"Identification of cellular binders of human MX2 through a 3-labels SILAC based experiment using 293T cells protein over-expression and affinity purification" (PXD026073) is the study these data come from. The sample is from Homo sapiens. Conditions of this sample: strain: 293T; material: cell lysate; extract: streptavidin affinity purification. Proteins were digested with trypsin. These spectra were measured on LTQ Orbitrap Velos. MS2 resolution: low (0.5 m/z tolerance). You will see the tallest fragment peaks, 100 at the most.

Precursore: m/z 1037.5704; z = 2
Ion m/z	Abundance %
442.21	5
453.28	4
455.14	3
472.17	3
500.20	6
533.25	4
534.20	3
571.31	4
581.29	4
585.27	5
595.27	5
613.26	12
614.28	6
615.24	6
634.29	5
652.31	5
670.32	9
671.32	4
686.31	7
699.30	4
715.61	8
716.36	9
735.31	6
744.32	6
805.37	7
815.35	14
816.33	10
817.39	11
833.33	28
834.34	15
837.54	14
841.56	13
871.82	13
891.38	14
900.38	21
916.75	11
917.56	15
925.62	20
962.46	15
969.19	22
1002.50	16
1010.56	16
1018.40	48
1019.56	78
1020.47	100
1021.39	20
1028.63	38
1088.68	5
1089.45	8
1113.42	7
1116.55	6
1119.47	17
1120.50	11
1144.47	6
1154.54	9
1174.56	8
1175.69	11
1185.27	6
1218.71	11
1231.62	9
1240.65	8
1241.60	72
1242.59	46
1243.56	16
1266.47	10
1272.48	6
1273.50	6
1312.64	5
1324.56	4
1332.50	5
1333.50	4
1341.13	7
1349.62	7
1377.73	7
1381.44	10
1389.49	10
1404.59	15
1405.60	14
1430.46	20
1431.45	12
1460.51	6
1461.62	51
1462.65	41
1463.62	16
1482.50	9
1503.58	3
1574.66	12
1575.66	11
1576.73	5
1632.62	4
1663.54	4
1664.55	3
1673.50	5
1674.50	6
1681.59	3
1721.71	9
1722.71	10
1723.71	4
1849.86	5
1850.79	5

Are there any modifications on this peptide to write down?
Yes. Modification entry: a SILAC label on K15 and a heavy SILAC label on R17.

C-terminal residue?
Arginine, R.

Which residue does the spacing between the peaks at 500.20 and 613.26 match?
The residue mass of leucine or isoleucine (L/I) is 113.08, which matches the gap of 113.06.

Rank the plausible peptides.
HSQFIGYPITLFVEK[Label:2H(4)]ER[Label:13C(6)] (high)

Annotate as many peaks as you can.
y(3) = 442.21; a(4) = 472.17; b(4) = 500.20; y(4) = 571.31; a(5) = 585.27; b(5)-H2O = 595.27; b(5) = 613.26; b(5) isotope = 614.28; y(5) or b(6) = 670.32; a(7) = 805.37; b(7)-H2O = 815.35; y(6) = 817.39; b(7) = 833.33; b(7) isotope = 834.34; y(15)^2+ = 925.62; y(16)^2+ = 969.19; p-H2O^2+ = 1028.63; a(10) = 1116.55; b(11)-NH3 = 1240.65; y(10) = 1241.60; y(10) isotope = 1242.59; b(12) or y(11) = 1404.59; y(12) = 1461.62; y(12) isotope = 1462.65; b(13) = 1503.58; y(13) = 1574.66; y(13) isotope = 1575.66; b(14) = 1632.62; y(14) = 1721.71; y(14) isotope = 1722.71; y(15) = 1849.86; y(15) isotope = 1850.79

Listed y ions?
y3, y4, y6, y10, y12, y13, y14, y15 and y16.

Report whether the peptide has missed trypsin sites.
There are none.

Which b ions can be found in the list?
b4, b5, b7, b13 and b14.

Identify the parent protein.
Heat shock protein HSP 90-alpha (HSP90AA1, P07900), residues 210 to 226.